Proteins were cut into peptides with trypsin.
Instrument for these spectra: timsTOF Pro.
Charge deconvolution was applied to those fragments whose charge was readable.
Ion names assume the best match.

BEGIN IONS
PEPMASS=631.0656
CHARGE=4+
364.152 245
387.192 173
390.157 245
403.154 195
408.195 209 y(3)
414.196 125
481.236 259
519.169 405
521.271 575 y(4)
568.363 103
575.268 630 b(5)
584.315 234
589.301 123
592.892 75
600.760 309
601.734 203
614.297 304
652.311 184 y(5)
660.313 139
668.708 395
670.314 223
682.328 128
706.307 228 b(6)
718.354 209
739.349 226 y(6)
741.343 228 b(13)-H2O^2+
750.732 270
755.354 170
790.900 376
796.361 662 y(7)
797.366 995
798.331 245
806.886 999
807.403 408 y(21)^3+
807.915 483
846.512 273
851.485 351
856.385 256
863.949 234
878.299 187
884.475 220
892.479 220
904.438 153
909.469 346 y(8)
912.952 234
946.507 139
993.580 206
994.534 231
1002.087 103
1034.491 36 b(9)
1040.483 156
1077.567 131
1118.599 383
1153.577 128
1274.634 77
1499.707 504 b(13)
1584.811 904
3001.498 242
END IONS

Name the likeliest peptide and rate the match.
TKTEDMISQLHTNLLGSMLTC[Carbamidomethyl]K
Confidence: secure, 99%

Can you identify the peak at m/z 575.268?
The ion observed at m/z 575.268 is b(5). It represents the first 5 residues (TKTED), charge 1+.

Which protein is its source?
3-oxoacyl-[acyl-carrier-protein] reductase (Cbr4, Q91VT4), residues 95 to 116.